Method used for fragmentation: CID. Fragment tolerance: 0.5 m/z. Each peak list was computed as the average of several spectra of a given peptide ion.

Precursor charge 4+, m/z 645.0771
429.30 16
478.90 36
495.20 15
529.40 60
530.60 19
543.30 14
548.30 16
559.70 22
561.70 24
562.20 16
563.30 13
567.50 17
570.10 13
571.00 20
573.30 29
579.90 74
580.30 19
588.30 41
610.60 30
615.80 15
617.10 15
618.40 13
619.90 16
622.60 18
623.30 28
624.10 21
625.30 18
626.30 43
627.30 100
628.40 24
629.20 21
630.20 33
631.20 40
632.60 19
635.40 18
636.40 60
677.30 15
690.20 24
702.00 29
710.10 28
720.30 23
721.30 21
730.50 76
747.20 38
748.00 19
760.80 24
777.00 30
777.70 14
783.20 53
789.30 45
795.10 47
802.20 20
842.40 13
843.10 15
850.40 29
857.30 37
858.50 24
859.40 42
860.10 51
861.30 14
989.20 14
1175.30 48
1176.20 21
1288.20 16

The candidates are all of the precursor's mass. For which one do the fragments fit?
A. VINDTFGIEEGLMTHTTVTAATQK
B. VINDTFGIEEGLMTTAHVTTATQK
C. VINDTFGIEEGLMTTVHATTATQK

C (VINDTFGIEEGLMTTVHATTATQK). Counting the matched b and y ions gives 18 for A, 21 for B and 23 for C.

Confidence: 0.99
Fragment ions: 730.50: y(14)(2+), 579.90: y(11)(2+), 529.40: y(10)(2+), 860.10: b(8), 1175.30: b(11), 795.10: y(15)(2+), 789.30: y(22)(3+), 859.40: y(16)(2+), 747.20: b(7), 857.30: y(8), 478.90: y(9)(2+), 630.20: y(18)(3+), 702.00: y(13)(2+), 573.30: y(16)(3+), 710.10: b(13)(2+), 690.20: b(6), 760.80: b(14)(2+), 720.30: y(7), 1176.20: b(11) iso1, 548.30: y(5), 543.30: b(5), 989.20: b(9)